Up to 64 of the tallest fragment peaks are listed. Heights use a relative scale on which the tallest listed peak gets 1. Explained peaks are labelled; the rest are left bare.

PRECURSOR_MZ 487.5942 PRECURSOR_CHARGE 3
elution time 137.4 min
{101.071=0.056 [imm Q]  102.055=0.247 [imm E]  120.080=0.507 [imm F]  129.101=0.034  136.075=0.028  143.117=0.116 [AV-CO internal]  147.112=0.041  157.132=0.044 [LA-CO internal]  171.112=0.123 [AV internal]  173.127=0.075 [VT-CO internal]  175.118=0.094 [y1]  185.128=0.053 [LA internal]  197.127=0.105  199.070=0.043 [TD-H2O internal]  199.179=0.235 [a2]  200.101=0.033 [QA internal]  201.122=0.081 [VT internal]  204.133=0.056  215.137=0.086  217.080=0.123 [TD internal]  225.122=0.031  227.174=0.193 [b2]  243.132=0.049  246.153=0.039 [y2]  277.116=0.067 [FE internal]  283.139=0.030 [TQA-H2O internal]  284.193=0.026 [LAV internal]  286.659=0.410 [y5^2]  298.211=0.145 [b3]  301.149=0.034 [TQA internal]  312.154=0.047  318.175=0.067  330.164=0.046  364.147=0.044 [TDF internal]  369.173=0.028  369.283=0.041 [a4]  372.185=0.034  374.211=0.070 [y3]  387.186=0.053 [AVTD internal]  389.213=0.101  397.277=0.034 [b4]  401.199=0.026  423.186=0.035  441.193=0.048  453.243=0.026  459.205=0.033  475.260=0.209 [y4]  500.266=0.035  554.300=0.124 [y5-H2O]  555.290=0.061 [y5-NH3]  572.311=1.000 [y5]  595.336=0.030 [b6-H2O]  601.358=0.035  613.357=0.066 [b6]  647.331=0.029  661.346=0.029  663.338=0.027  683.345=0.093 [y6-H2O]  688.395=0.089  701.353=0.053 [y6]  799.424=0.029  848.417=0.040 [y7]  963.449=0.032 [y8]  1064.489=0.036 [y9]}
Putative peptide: ILAVTDFEPTQAR
Chance of being right: 99%
Also possible: nothing close
Modified residues: none
Monoisotopic mass: 1459.7671 Da
Precursor mass error: -4.3 ppm
Backbone bonds with an ion: 11 of 12
Protein match: Endoplasmic reticulum aminopeptidase 2 (ERAP2, Q6P179)
Location: 193-205
Protein's organism: Homo sapiens

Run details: Material from Homo sapiens was analysed. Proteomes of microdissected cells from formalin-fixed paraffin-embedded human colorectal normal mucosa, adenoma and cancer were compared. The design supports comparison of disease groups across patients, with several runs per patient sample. The sample: material: colorectal tissue, microdissected cells (FFPE); clinical group: adenoma. Proteolytic enzyme: trypsin. Ions fragmented via HCD.